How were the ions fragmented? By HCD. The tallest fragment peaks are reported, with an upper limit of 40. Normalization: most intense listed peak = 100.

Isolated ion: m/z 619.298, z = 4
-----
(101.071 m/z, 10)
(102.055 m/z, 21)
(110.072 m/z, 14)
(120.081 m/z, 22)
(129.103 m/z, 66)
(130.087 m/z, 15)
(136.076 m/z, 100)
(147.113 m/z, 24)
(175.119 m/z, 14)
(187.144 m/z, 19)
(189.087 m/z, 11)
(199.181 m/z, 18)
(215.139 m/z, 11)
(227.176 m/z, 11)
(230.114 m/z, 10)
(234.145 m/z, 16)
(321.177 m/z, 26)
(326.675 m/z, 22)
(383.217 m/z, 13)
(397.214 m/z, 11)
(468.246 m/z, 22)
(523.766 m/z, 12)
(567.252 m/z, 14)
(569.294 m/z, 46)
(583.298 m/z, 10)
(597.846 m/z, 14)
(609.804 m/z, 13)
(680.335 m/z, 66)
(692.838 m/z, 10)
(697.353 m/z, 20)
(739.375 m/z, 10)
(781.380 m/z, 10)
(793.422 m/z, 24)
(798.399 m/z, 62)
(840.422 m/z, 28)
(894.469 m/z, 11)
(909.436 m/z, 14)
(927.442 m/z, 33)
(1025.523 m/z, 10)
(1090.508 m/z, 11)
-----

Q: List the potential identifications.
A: {"KHGDEIITSTTSNYETQTFSSK": "high"}

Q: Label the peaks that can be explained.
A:
m/z 147.11: y1+
m/z 234.15: y2+
m/z 321.18: y3+
m/z 468.25: y4+
m/z 569.29: y5+
m/z 697.35: y6+
m/z 798.40: y7+
m/z 927.44: y8+
m/z 1090.51: y9+
m/z 567.25: b5+
m/z 680.34: b6+
m/z 793.42: b7+
m/z 397.21: b7++
m/z 894.47: b8+
m/z 692.84: b13++
m/z 129.10: y1-H2O+
m/z 130.09: y1-NH3+
m/z 781.38: y7-NH3+
m/z 909.44: y8-H2O+
m/z 583.30: b11-H2O++
m/z 187.14: int IT-CO
m/z 189.09: int TS
m/z 199.18: int II-CO
m/z 215.14: int IT
m/z 227.18: int II
m/z 230.11: int TQ
m/z 101.07: immonium Q
m/z 102.06: immonium E
m/z 110.07: immonium H
m/z 120.08: immonium F
m/z 136.08: immonium Y

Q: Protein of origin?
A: Pre-mRNA-processing-splicing factor 8 (PRPF8, Q6P2Q9), residues 2049 to 2070.

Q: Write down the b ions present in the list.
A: b5, b6, b7, b8 and b13.

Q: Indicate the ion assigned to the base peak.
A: Ion immonium Y is the peak at m/z 136.076: the immonium ion of tyrosine.

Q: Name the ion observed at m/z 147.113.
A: m/z 147.113 is assigned as y1+, that is, the last residue (K), charge 1+.